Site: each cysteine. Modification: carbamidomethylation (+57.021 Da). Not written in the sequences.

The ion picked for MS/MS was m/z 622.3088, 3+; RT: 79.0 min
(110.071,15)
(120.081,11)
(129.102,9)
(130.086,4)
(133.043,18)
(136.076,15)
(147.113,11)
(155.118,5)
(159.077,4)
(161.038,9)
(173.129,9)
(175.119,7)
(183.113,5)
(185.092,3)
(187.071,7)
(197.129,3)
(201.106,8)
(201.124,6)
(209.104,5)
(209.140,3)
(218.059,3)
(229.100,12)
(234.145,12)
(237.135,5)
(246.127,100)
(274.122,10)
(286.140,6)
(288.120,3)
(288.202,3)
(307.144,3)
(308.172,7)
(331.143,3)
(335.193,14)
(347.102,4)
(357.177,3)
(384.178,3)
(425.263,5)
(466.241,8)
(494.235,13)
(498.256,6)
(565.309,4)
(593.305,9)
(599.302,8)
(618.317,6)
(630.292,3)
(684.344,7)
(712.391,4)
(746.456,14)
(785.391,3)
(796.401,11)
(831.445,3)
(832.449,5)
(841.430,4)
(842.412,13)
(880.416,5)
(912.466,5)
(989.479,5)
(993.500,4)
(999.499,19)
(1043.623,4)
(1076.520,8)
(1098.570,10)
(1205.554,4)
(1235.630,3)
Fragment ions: 110.071: H immonium | 129.102: y1-H2O | 130.086: y1-NH3 | 133.043: a1 | 136.076: Y immonium | 147.113: y1 | 159.077: internal-SA | 187.071: internal-GE | 209.104: internal-AH | 209.140: internal-HV-CO | 234.145: y2 | 237.135: internal-HV | 246.127: a2 | 274.122: b2 | 286.140: internal-GEV | 288.120: internal-SAE | 308.172: internal-VAH | 331.143: b3 | 335.193: y3 | 357.177: internal-GEVA | 384.178: b7++ | 498.256: y4 | 599.302: y5 | 618.317: y11++ | 630.292: b6 | 712.391: y6 | 796.401: y15++ | 841.430: y7 | 912.466: y8 | 999.499: y9 | 1098.570: y10 | 1235.630: y11
Proposed peptides: {"CIGEVAHVSAEITYTSK": "99%"}
Calculated mass: 1863.9037 Da
Intensity explained: 62%
Neutral mass: 1863.905 Da
Order taken from the database: C1-I2, E4-A6

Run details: Sampled organism(s): Homo sapiens. Sample details: clinical group: histologically normal; time: adult; material: frontal cortex; extract: basic reversed-phase peptide fractionation; method: basic reversed-phase fractionation, LTQ Orbitrap Elite; fraction: 06. Acquired with HCD fragmentation.